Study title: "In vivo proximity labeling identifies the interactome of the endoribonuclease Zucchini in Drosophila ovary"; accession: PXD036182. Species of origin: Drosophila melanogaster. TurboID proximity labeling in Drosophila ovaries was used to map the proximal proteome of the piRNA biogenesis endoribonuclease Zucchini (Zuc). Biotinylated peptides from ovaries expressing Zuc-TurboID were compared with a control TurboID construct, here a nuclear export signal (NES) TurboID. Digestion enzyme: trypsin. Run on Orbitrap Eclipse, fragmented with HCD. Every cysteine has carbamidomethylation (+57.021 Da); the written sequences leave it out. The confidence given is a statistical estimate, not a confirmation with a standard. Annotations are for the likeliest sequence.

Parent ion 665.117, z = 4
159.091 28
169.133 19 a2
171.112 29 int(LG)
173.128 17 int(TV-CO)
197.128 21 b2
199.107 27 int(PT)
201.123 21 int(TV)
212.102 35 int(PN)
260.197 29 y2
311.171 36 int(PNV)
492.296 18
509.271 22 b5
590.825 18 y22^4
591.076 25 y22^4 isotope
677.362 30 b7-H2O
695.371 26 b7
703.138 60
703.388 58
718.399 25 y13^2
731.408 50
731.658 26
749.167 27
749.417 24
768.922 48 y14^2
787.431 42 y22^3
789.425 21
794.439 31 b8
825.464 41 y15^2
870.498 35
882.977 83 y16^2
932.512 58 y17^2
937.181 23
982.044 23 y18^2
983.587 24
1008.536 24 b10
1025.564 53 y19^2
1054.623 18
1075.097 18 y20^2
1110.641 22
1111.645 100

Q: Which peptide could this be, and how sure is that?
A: VPTPNVSVVDLTVRLGKGASYDEIK (confidence 98%)